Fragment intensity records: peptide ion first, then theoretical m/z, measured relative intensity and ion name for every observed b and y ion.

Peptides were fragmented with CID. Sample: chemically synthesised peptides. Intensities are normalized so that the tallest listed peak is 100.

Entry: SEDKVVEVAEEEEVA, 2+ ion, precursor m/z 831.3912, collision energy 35
318.17 ... 1.0 [y3]
332.11 ... 0.9 [b3]
394.20 ... 0.1 [b7^2+]
447.21 ... 2.5 [y4]
460.20 ... 5.1 [b4]
479.25 ... 0.2 [b9^2+]
559.27 ... 9.9 [b5]
576.25 ... 4.4 [y5]
608.29 ... 1.4 [b11^2+]
658.34 ... 43.9 [b6]
665.84 ... 0.9 [y12^2+]
672.81 ... 9.3 [b12^2+]
705.29 ... 15.3 [y6]
723.35 ... 13.1 [y13^2+]
737.33 ... 100.0 [b13^2+]
776.33 ... 41.4 [y7]
786.87 ... 55.3 [b14^2+]
787.38 ... 69.8 [b7]
875.40 ... 13.3 [y8]
886.45 ... 86.9 [b8]
957.49 ... 42.2 [b9]
1004.44 ... 23.2 [y9]
1086.53 ... 19.3 [b10]
1103.51 ... 3.7 [y10]
1202.58 ... 0.6 [y11]
1215.57 ... 10.6 [b11]
1330.67 ... 0.7 [y12]
1344.62 ... 10.5 [b12]
1445.70 ... 1.1 [y13]
1473.66 ... 15.3 [b13]

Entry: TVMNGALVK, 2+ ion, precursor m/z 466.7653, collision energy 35
147.11 ... 1.9 [y1]
201.12 ... 25.1 [b2]
244.17 ... 0.8 [y5^2+]
246.18 ... 1.6 [y2]
301.19 ... 0.4 [y6^2+]
332.16 ... 2.6 [b3]
359.27 ... 1.6 [y3]
366.71 ... 6.6 [y7^2+]
416.24 ... 1.2 [y8^2+]
430.30 ... 1.4 [y4]
446.21 ... 2.0 [b4]
487.32 ... 3.4 [y5]
503.23 ... 0.5 [b5]
574.27 ... 1.2 [b6]
601.37 ... 10.8 [y6]
687.35 ... 0.9 [b7]
732.41 ... 100.0 [y7]
786.42 ... 2.7 [b8]
831.48 ... 0.7 [y8]

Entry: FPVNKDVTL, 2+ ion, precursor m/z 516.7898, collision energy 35
233.15 ... 17.0 [y2]
245.13 ... 12.8 [b2]
288.17 ... 0.1 [y5^2+]
332.22 ... 0.7 [y3]
344.20 ... 7.0 [b3]
345.20 ... 0.9 [y6^2+]
351.18 ... 0.6 [b6^2+]
394.73 ... 4.6 [y7^2+]
400.72 ... 3.3 [b7^2+]
443.26 ... 100.0 [y8^2+]
447.24 ... 0.4 [y4]
451.24 ... 21.4 [b8^2+]
458.24 ... 2.4 [b4]
575.34 ... 4.6 [y5]
586.33 ... 3.2 [b5]
689.38 ... 22.9 [y6]
701.36 ... 3.4 [b6]
788.45 ... 35.2 [y7]
800.43 ... 28.6 [b7]
885.50 ... 7.6 [y8]
901.48 ... 12.6 [b8]

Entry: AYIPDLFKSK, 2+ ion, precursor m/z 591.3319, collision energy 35
234.14 ... 1.0 [y2]
235.11 ... 23.3 [b2]
348.19 ... 9.3 [b3]
362.24 ... 0.7 [y3]
369.21 ... 0.2 [y6^2+]
417.74 ... 10.2 [y7^2+]
445.24 ... 0.3 [b4]
474.28 ... 24.5 [y8^2+]
474.76 ... 24.5 [b8^2+]
509.31 ... 1.8 [y4]
518.28 ... 0.2 [b9^2+]
555.81 ... 2.6 [y9^2+]
560.27 ... 1.1 [b5]
622.39 ... 3.5 [y5]
673.36 ... 1.2 [b6]
737.42 ... 1.5 [y6]
820.42 ... 0.7 [b7]
834.47 ... 100.0 [y7]
947.56 ... 5.9 [y8]
948.52 ... 3.4 [b8]
1035.55 ... 0.8 [b9]
1110.62 ... 0.1 [y9]

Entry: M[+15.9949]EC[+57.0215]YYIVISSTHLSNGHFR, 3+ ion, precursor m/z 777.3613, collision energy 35
230.13 ... 0.6 [y3^2+]
258.64 ... 0.5 [y4^2+]
277.09 ... 7.5 [b2]
322.19 ... 2.9 [y2]
359.17 ... 6.4 [y6^2+]
437.12 ... 13.6 [b3]
459.25 ... 3.6 [y3]
484.25 ... 4.9 [y8^2+]
516.27 ... 7.4 [y4]
534.77 ... 8.3 [y9^2+]
578.29 ... 5.1 [y10^2+]
600.18 ... 4.9 [b4]
630.31 ... 9.3 [y5]
678.34 ... 23.4 [y12^2+]
717.34 ... 17.2 [y6]
727.88 ... 33.9 [y13^2+]
763.24 ... 26.0 [b5]
784.42 ... 6.0 [y14^2+]
807.37 ... 2.8 [b13^2+]
830.43 ... 22.7 [y7]
876.33 ... 10.1 [b6]
907.91 ... 2.9 [b15^2+]
936.42 ... 1.6 [b16^2+]
947.48 ... 49.8 [y16^2+]
975.40 ... 7.0 [b7]
1004.95 ... 5.3 [b17^2+]
1027.50 ... 100.0 [y17^2+]
1068.53 ... 4.7 [y9]
1078.48 ... 4.6 [b18^2+]
1088.48 ... 4.5 [b8]
1155.57 ... 3.1 [y10]
1175.51 ... 4.6 [b9]
1242.60 ... 7.3 [y11]
1262.54 ... 0.8 [b10]
1355.68 ... 1.6 [y12]